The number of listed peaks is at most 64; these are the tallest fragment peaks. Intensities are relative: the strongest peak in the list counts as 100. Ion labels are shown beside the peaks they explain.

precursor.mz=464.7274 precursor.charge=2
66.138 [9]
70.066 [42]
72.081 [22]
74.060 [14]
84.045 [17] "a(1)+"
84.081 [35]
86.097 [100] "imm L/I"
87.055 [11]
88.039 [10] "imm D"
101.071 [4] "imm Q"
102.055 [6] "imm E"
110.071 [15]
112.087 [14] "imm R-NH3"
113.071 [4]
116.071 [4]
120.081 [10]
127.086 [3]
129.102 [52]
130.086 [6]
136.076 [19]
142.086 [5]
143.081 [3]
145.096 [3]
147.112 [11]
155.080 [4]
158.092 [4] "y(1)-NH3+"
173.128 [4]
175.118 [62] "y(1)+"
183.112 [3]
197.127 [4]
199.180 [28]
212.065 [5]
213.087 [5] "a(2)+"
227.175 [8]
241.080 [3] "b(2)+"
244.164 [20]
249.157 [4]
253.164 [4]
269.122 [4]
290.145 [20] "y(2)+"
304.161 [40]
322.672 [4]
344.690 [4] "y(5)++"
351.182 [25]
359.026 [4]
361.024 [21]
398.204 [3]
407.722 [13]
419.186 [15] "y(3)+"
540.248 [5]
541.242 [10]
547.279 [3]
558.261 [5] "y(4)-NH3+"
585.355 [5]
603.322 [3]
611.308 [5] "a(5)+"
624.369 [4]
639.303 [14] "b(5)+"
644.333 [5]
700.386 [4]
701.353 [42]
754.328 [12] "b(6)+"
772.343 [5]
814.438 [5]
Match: (-17.03)-QELREDR (90%)
Modifications: cyclisation to pyroglutamate on the N-terminus
Elemental formula: C37H61N13O15
Calculated mass: 927.4410 Da
Cleavages seen: 4 of 6
Protein's organism: Saccharomyces cerevisiae
Observed mass: 927.440 Da
Order taken from the database: Q1-E2, L3-R4

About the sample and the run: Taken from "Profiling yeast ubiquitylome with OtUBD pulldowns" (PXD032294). Sampled organism(s): Saccharomyces cerevisiae. Sample conditions: material: whole cell lysate, affinity pulldown eluate; medium: YPD; time: mid-exponential phase. The digest was prepared with trypsin. MS used: Q Exactive.